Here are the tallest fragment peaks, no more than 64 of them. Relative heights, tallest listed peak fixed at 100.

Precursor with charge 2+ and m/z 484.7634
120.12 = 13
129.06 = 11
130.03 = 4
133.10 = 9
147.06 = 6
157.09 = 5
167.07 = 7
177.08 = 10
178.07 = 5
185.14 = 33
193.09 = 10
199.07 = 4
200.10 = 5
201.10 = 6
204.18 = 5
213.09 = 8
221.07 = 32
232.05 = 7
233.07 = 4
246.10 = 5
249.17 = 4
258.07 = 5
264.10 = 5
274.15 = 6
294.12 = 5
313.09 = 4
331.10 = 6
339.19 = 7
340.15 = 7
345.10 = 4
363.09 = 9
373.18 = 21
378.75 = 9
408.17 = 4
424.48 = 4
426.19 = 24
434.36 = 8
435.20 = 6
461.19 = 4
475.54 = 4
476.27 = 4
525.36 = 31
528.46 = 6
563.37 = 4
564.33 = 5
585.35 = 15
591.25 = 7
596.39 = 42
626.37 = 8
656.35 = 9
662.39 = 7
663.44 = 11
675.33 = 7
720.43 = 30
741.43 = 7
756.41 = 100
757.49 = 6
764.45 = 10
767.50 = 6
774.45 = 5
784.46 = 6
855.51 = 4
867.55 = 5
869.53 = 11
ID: VLC[+57.0215]AVSGPR[+10.0083], probability 99%
Modified residues: carbamidomethylation on C3 and a heavy SILAC label on R9; Share of listed intensity explained: 44%; Backbone bonds with an ion: 6 of 8; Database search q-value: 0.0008; Protein match: Exosome complex component MTR3 (EXOSC6, Q5RKV6); Precursor neutral mass: 967.512 Da; Stretches of unproven order: V5-S6, G7-P8
Ions assigned:
mz,ion
185.14,y1 or a2
213.09,b2
339.19,y3
373.18,b3
378.75,y7++
408.17,y4-H2O
426.19,y4 or b4-H2O
525.36,y5
596.39,y6
756.41,y7
757.49,y7 isotope
784.46,b8
869.53,y8

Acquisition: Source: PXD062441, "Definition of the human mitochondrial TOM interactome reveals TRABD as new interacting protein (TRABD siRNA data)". The sample is from Homo sapiens. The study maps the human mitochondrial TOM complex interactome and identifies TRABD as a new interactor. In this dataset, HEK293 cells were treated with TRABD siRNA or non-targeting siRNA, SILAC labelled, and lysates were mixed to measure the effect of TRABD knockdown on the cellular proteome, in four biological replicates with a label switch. The sample: strain: HEK293 Flp-In T-REx; material: whole cell lysate; medium: SILAC DMEM high glucose with 10% dialyzed FBS; time: 72 h after siRNA transfection; silac mix: TRABD siRNA versus non-targeting siRNA. The proteins underwent trypsin digestion. Measured on Orbitrap Ascend (HCD). Fragment masses are of low resolution, good to about 0.5 m/z.